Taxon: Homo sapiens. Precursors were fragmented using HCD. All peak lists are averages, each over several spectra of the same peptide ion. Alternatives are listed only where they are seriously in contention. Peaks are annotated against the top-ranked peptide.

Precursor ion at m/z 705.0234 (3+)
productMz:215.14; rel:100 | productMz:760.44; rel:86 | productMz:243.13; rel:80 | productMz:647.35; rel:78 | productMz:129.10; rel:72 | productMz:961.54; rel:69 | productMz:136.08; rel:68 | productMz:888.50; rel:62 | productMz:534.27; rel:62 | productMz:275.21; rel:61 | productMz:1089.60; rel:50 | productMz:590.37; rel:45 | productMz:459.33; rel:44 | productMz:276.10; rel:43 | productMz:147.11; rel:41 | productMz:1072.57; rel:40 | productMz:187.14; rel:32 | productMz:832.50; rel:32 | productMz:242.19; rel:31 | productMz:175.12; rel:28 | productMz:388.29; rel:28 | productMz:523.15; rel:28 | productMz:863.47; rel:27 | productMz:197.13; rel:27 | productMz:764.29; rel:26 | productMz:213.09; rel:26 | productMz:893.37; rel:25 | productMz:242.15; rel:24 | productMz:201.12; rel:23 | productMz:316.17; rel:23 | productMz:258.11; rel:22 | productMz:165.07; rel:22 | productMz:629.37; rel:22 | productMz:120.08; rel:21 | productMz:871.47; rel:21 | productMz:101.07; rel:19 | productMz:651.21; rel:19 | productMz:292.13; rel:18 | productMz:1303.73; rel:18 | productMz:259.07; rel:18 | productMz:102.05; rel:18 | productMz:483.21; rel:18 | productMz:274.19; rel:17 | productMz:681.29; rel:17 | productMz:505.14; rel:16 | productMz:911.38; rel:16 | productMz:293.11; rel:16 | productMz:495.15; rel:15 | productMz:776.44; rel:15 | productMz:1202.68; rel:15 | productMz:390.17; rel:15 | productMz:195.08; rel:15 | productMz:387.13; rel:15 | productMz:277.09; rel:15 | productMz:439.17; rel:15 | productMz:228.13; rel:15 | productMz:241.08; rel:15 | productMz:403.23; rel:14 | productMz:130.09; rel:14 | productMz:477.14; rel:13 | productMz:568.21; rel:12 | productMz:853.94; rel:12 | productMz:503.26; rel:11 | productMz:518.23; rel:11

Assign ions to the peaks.
147.11 = y1 +K, 275.21 = y2 +K, 388.29 = y3 +L, 459.33 = y4 +A, 590.37 = y5 +M, 832.50 = y7 +EL, 961.54 = y8 +E, 1089.60 = y9 +Q, 1202.68 = y10 +L, 1303.73 = y11 +T, 243.13 = b2 +LE, 390.17 = b3 +M[Oxidation], 518.23 = b4 +Q, 681.29 = b5 +Y, 911.38 = b7 +ET, 129.10 = y1-H2O, 130.09 = y1-NH3, 1072.57 = y9-NH3, 853.94 = y14-NH3++, 893.37 = b7-H2O, 215.14 = a2, 242.15 = internal LQ, 242.19 = internal LK, 258.11 = internal QE, 259.07 = internal EM[Oxidation]-H2O, 276.10 = internal M[Oxidation]Q, 277.09 = internal EM[Oxidation], 292.13 = internal QY, 293.11 = internal YE, 316.17 = internal LMA, 439.17 = internal M[Oxidation]QY, 568.21 = internal EM[Oxidation]QY, 101.07 = imm. Q, 102.05 = imm. E, 136.08 = imm. Y

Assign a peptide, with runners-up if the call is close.
LEM[Oxidation]QYETLQEELMALKK
Assignment confidence: very high, 99%

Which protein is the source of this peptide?
Keratin, type I cytoskeletal 9 (KRT9, P35527), residues 274 to 290.

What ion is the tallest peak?
Ion: a2. m/z: 215.14. Corresponds to the first 2 residues (LE), charge 1+, minus CO.

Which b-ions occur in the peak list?
b2, b3, b4, b5 and b7.

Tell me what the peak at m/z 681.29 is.
At m/z 681.29: b5, corresponding to the first 5 residues (LEMQY), charge 1+.